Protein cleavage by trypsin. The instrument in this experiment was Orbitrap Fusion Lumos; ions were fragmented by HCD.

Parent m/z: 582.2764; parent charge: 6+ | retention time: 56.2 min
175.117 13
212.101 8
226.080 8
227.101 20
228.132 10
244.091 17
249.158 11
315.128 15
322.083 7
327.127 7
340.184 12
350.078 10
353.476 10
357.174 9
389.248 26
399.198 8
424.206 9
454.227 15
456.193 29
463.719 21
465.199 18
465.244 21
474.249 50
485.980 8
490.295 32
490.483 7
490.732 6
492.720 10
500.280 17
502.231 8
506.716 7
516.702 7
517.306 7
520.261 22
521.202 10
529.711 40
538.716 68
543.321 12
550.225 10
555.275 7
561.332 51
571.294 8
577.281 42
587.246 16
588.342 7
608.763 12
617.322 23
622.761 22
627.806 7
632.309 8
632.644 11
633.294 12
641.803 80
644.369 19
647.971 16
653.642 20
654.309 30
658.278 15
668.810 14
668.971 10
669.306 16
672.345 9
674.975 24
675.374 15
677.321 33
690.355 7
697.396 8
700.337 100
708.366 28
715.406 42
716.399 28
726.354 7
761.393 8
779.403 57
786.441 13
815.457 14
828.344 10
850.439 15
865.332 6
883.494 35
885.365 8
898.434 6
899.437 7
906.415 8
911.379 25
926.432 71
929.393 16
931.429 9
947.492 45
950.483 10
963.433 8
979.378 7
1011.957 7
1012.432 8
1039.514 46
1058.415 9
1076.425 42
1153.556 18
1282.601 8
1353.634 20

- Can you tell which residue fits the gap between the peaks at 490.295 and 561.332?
  The step is 71.037; alanine (A) has residue mass 71.037 and matches it.

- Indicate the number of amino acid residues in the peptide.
  Residue count: 30.

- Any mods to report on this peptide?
  Yes, the peptide is modified: oxidation on M21 and oxidation on M25.

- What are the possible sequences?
    LDRWEPELNEAIPNDERDTTM[Oxidation]PAAM[Oxidation]ATTLR [very high]

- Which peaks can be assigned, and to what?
  y1+ (175.117); y3+ (389.248); y4+ (490.295); y5+ (561.332); y6+ (708.366); y7+ (779.403); y8+ (850.439); y9+ (947.492); y9++ (474.249); y16++ (906.415); y17++ (963.433); y18++ (1011.957); y18+++ (674.975); b4+ (571.294); b5+ (700.337); b6++ (399.198); b7+ (926.432); b7++ (463.719); b8+ (1039.514); b8++ (520.261); b9+ (1153.556); b9++ (577.281); b10+ (1282.601); b10++ (641.803); b11+ (1353.634); b11++ (677.321); y5-H2O+ (543.321); y6-CH4SO+ (644.369); y6-H2O+ (690.355); y7-CH4SO+ (715.406); y7-H2O+ (761.393); y8-CH4SO+ (786.441); y9-CH4SO+ (883.494); y9-H2O++ (465.244); y17-CH4SO++ (931.429); b10-NH3++ (633.294); b11-NH3++ (668.810); a5+ (672.345); a7+ (898.434); internal PN (212.101); internal NE-H2O (226.080); internal EP (227.101); internal LN (228.132); internal NE (244.091); internal NEA (315.128); internal PND (327.127); internal PEL (340.184); internal ELN (357.174); internal PELN (454.227); internal PELNEA (654.309); b11-NH3++ 13C (669.306); a7+ 13C (899.437)